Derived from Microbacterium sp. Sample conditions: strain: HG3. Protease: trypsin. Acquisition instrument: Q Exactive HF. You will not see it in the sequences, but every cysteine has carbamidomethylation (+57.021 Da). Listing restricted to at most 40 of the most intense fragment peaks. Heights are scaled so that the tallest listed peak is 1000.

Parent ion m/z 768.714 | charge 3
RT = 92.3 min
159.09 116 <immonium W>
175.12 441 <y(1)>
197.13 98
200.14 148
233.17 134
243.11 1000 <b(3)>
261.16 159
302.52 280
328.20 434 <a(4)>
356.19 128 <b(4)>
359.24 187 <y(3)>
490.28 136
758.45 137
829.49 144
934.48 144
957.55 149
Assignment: AGNIIEM[Oxidation]DDLREWLGTDALR, probability 60%
Observed mass: 2303.120 Da